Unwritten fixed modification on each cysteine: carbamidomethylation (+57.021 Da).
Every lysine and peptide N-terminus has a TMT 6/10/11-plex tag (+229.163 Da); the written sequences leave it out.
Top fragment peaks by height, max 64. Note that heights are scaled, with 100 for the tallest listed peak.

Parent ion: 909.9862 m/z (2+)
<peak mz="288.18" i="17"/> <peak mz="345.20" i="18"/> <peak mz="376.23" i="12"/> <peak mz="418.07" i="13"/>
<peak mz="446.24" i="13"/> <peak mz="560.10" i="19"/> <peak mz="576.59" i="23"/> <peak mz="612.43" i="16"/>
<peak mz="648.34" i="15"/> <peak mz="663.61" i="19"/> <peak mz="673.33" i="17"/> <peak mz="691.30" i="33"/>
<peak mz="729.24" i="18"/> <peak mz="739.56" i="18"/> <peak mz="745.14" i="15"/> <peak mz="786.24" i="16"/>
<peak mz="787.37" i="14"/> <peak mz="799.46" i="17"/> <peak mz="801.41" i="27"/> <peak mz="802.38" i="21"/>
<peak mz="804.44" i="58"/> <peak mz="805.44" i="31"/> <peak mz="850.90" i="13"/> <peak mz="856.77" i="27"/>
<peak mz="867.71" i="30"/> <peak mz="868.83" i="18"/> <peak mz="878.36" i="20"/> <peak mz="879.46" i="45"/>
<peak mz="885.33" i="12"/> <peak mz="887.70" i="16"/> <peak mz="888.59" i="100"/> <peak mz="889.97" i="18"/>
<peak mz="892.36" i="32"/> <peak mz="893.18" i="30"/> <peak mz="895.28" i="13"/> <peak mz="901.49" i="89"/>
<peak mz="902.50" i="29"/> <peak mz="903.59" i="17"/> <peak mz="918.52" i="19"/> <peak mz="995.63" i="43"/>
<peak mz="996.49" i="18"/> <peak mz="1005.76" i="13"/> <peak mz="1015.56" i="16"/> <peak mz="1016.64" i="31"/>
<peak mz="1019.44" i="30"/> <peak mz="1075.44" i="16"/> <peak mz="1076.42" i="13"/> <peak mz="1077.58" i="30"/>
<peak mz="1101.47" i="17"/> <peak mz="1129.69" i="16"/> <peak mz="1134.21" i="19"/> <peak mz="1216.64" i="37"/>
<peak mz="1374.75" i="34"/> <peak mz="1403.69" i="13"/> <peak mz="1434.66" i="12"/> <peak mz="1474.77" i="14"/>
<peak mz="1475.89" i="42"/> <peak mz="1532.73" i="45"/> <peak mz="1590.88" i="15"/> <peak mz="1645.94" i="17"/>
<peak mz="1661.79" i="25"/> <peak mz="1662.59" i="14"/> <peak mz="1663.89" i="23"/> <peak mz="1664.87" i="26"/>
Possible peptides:
1) DTGTSLITGPTEEIR, probability 0.99
Modified residues: only the fixed ones
Molecular formula: C74[13C]4H132N19[15N]O29
Precursor error: +0.3 ppm
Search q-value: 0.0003
Protein: Napsin-A (NAPSA, O96009)
Location: 283-297
Species: Homo sapiens
Neutral mass: 1817.958 Da
Order not fixed by the main ion series: G3-S5, I7-T8, P10-E13, I14-R15
Peak assignments:
  804.44 b6
  691.30 b5
  805.44 b6 13C
  801.41 y7
  345.20 b1
  673.33 b5-H2O
  288.18 y2
  1075.44 b9
  786.24 b6-H2O
  1015.56 y9
  1474.77 y14
  446.24 b2
  1076.42 b9 13C
  418.07 a2

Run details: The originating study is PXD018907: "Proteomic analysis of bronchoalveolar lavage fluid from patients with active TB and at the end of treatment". The sample derives from Homo sapiens. Conditions of this sample: material: bronchoalveolar lavage fluid supernatant; mixed groups: active TB pretreatment and end of treatment in one TMT set; extract: albumin and IgG depleted, C18 StageTip fractionated peptides; fraction: fraction 3. Digest: trypsin. Run on Orbitrap Fusion Lumos, fragmented with CID. Expect fragment mass errors of up to 0.5 m/z.